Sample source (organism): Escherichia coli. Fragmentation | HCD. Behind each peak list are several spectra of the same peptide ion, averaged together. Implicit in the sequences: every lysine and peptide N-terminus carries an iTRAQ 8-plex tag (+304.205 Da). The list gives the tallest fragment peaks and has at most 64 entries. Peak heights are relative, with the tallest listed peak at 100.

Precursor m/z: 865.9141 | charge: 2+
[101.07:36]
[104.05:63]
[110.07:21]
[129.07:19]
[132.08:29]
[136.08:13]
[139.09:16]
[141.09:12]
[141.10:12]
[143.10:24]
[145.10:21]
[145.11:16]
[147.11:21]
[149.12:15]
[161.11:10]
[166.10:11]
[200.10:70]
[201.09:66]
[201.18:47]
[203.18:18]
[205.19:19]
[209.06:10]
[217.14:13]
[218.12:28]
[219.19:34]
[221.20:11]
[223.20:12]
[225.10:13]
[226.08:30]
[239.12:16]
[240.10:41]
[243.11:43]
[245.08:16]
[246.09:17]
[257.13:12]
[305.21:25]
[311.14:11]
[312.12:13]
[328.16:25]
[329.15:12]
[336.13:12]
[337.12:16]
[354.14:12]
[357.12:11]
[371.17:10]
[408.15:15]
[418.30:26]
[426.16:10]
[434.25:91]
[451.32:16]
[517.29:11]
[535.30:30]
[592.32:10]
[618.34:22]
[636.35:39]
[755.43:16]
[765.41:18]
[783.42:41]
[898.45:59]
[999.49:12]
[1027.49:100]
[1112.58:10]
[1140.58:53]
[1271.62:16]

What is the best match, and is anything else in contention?
ETTFN(+0.98)ELMNQQA
Match confidence: firm, 99%
Also possible: none in contention

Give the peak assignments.
imm(Q)	101.07
imm(M)	104.05
y2-H2O	200.10
y2-NH3	201.09
y2	218.12
int NQ	243.11
int N(+0.98)E	245.08
int MN	246.09
int QQ	257.13
intact tag	305.21
y3-H2O	328.16
y3-NH3	329.15
int NQQ	371.17
b1	434.25
b2-H2O	517.29
b2	535.30
b3-H2O	618.34
b3	636.35
a4	755.43
b4-H2O	765.41
b4	783.42
b5	898.45
a6	999.49
b6	1027.49
a7	1112.58
b7	1140.58
b8	1271.62

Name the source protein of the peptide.
Trigger factor (tig, P0A850), residues 421 to 432.